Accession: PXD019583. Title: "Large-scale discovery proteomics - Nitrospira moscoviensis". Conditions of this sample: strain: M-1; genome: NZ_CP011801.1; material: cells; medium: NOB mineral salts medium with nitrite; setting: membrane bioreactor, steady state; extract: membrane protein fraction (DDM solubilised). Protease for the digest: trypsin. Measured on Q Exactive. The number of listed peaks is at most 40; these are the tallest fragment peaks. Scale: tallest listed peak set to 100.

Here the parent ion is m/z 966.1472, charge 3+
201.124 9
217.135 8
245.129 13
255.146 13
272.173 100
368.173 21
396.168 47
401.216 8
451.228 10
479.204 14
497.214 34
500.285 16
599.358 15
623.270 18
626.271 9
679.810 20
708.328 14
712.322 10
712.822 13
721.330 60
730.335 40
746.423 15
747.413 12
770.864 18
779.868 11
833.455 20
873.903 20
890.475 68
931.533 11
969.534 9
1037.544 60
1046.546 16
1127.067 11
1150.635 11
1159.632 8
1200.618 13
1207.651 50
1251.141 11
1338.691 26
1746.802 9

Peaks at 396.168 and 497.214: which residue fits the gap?
The spacing comes out at 101.046. That corresponds to threonine (T), residue mass 101.048.

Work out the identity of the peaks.
y2 272.173; y8 890.475; y9 1037.544; b12-H2O²⁺ 721.330; y11 1207.651; b3 396.168; b12²⁺ 730.335; b4 497.214; y12 1338.691; a3 368.173; b15²⁺ 873.903; b11²⁺ 679.810; y7 833.455; b10²⁺ 623.270; b13-H2O²⁺ 770.864; y4 500.285; y5 599.358; y6 746.423; b4-H2O 479.204; y2-NH3 255.146; y21²⁺ 1200.618; y22²⁺ 1251.141; y10 1150.635; b13²⁺ 779.868; y20²⁺ 1127.067; b5-H2O 626.271; internal TV 201.124; b15 1746.802; y3 401.216

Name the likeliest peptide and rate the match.
[Gln->pyro-Glu]-QFHTFSNDRELTVMGLFGSFVVEPR
Confidence: secure

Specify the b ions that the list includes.
b3, b4, b10, b11, b12, b13 and b15.

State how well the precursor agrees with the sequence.
m/z (calc) = 966.1411; error = +6.3 ppm.

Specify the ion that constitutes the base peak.
m/z 272.173 is identified as y2, representing the last 2 residues (PR), charge 1+.